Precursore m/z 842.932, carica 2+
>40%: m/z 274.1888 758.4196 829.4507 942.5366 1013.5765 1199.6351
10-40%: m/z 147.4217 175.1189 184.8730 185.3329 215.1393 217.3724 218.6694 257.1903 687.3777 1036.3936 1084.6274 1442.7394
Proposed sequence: ELDGADAALAAAGLGDVR (confidence 99%)
Modifications: none
Chemical formula: C70H117N21O27
Monoisotopic mass: 1683.8428 Da
Explained intensity: 86%
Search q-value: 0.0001
Neutral mass: 1683.849 Da
Fragment matches:
- y1 +R, 175.1189
- y2 +V, 274.1888
- y7, 687.3777
- y8 +A, 758.4196
- y9 +A, 829.4507
- y10 +L, 942.5366
- y11 +A, 1013.5765
- y12 +A, 1084.6274
- y13 +D, 1199.6351
- y16 +DGA, 1442.7394
- a2, 215.1393

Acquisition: The study's record names Spodoptera frugiperda and Trichoplusia ni. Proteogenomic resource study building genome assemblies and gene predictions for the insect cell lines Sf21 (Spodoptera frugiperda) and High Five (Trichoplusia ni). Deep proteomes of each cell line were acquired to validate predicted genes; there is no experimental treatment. The sample: strain: High Five; material: cells; extract: tryptic peptides, high pH reversed-phase prefractionated; method: MaxQuant Andromeda peak list, HCD FTMS. The sample was digested using trypsin. Multiply charged fragments may be listed at their singly charged m/z, since the data were charge-deconvoluted.